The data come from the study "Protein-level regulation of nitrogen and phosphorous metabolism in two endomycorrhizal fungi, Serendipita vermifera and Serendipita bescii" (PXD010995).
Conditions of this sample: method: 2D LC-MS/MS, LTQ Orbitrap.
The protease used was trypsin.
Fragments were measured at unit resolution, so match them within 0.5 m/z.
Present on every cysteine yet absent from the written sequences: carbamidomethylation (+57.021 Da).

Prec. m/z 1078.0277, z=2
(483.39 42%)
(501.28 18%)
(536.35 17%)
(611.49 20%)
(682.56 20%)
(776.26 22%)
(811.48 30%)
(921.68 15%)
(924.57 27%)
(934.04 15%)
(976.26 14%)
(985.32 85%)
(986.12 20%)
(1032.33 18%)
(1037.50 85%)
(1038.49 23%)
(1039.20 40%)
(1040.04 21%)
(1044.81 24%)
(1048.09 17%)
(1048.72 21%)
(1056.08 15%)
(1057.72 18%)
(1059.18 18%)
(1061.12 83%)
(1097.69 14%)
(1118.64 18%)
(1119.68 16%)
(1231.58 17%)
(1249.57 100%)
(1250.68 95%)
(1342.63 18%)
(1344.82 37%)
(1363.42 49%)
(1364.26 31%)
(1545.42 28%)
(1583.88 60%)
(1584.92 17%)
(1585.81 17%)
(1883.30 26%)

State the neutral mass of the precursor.
By the relation M = (m/z − 1.00728) × 2, M is 2154.041 Da.

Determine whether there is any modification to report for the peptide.
None.

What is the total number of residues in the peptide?
Residue count: 19.

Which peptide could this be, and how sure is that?
ADKQEGYNPDLLEAQPNPR
Certainty: very strong
Also possible: none

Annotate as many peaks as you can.
483.39 -> y4; 611.49 -> y5; 682.56 -> y6 or y12++; 811.48 -> y7; 924.57 -> y8; 976.26 -> y17-H2O++; 985.32 -> y17++; 1037.50 -> y9; 1038.49 -> y9 isotope; 1118.64 -> b10; 1119.68 -> b10 isotope; 1231.58 -> b11; 1249.57 -> y11; 1250.68 -> y11 isotope; 1344.82 -> b12; 1363.42 -> y12; 1364.26 -> y12 isotope; 1583.88 -> y14; 1584.92 -> y14 isotope

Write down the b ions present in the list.
b10, b11 and b12.

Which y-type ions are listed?
y4, y5, y7, y8, y9, y11, y12, y14 and y17.

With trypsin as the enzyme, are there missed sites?
1 missed: after K3.

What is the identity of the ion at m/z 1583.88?
The ion at m/z 1583.88 is y14, corresponding to the last 14 residues (GYNPDLLEAQPNPR), charge 1+.